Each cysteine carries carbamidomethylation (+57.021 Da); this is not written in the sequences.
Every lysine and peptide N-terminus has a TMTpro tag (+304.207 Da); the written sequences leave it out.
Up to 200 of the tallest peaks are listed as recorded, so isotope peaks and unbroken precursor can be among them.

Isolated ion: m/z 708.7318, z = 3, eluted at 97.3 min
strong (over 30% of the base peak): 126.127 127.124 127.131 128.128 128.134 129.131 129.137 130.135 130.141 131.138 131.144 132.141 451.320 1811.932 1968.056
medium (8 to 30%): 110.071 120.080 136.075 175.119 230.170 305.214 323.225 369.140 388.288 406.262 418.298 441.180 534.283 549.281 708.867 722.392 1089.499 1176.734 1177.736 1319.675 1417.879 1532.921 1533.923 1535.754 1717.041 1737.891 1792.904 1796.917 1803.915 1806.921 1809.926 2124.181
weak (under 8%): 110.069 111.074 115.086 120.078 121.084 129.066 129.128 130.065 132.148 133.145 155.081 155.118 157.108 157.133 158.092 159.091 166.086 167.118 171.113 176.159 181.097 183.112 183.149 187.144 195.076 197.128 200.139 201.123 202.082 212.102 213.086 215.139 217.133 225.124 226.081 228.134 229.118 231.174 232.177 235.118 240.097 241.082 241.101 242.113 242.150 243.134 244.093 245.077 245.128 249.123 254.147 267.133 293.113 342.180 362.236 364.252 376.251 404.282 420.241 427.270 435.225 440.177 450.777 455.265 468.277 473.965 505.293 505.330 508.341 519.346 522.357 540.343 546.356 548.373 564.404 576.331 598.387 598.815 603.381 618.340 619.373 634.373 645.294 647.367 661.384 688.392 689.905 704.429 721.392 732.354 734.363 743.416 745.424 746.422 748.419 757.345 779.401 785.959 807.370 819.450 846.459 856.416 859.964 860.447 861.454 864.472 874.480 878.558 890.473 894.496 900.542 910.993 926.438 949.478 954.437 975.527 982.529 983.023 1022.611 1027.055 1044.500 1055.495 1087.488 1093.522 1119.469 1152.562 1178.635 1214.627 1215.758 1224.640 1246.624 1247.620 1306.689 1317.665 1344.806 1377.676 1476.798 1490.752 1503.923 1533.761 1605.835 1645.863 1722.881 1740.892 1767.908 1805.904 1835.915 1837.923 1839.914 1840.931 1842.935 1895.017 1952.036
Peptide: TLEGIQYDNSLLK plus a sodium ion in place of a proton (+21.982 Da), site not determined
P(correct): 0.40
Competing matches: other - 0.60
Observed mass: 2123.174 Da
Annotation:
  126.127 reporter
  127.124 reporter
  127.131 reporter
  128.128 reporter
  128.134 reporter
  129.128 reporter
  129.131 reporter
  129.137 reporter
  130.135 reporter
  130.141 reporter
  131.138 reporter
  131.144 reporter
  132.141 reporter
  132.148 reporter
  133.145 reporter
  136.075 imm(Y)
  305.214 intact tag
  406.262 b1
  451.320 y1
  519.346 b2
  564.404 y2
  859.964 y12++
  878.558 y5
  1178.635 y7
  1246.624 b8
  1247.620 b8 M+1
  1306.689 y8
  1476.798 y10
  1605.835 y11
  2124.181 precursor

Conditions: In terms of species, the sample is from Mus musculus. Recorded for this sample: material: chondrocytes; extract: total protein (unenriched); fraction: 06. Digestion of the proteins employed trypsin. Which instrument? Orbitrap Fusion Lumos.